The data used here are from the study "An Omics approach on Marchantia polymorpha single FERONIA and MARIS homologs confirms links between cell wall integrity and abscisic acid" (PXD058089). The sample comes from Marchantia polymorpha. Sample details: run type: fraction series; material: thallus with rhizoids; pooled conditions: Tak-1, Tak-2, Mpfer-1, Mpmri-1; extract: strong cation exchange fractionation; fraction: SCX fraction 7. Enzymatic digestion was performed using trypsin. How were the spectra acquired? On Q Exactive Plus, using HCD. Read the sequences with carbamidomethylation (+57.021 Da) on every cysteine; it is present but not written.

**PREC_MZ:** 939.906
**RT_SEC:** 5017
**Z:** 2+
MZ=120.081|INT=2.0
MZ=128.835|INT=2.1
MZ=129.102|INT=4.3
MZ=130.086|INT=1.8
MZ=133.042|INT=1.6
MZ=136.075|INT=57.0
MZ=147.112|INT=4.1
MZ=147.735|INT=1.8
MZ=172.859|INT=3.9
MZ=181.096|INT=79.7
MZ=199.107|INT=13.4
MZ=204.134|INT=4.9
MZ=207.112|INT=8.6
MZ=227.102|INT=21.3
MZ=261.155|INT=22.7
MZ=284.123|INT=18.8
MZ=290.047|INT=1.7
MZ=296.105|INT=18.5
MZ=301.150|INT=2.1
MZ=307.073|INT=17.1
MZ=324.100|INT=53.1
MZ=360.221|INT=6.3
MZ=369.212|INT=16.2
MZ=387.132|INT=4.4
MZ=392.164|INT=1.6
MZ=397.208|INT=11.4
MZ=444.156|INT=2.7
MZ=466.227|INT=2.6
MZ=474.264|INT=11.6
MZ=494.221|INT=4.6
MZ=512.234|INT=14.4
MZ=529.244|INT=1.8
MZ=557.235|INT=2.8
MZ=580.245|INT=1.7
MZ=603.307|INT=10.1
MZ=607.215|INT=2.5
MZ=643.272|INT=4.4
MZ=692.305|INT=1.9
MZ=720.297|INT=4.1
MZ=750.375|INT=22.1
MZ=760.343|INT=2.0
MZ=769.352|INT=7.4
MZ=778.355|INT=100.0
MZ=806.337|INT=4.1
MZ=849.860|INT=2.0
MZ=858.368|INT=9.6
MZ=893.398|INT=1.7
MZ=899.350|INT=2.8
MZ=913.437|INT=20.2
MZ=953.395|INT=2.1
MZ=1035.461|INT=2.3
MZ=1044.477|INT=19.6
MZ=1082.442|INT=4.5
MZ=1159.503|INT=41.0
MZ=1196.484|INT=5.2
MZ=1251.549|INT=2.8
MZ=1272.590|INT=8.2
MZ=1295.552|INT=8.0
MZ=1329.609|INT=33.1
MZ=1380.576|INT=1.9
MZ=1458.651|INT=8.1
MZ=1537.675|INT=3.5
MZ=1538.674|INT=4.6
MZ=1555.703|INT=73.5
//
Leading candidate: YCPEGIDMYFENVGGK (0.99)
PTMs: only the fixed ones; Chemical formula: C83H119N19O27S2; Calculated monoisotopic mass: 1877.7964 Da; Observed mass: 1877.797 Da; Stretches of unproven order: none
Ions assigned: {"y(14)++": 778.355, "y(14)+": 1555.703, "Imm-Y": 136.075, "b(2)+": 324.100, "y(10)+": 1159.503, "y(12)+": 1329.609, "y(3)+": 261.155, "y(7)+": 750.375, "internal PE": 227.102, "y(8)+": 913.437, "y(9)+": 1044.477, "internal PEG": 284.123, "a(2)+": 296.105, "internal PEGID": 512.234, "internal PE-CO": 199.107, "y(5)+": 474.264, "internal PEGI": 397.208, "y(6)+": 603.307, "y(15)++": 858.368, "y(11)+": 1272.590, "y(13)+": 1458.651, "y(14)-H2O++": 769.352, "y(4)+": 360.221, "y(2)+": 204.134, "y(14)-NH3+": 1538.674, "internal PEGIDM": 643.272, "internal CPE": 387.132, "y(1)-H2O+": 129.102, "y(1)+": 147.112, "b(6)+": 720.297, "internal CPEG": 444.156, "b(5)+": 607.215, "y(15)-NH3++": 849.860, "Imm-F": 120.081, "a(6)+": 692.305, "y(1)-NH3+": 130.086, "Imm-C(cam)": 133.042}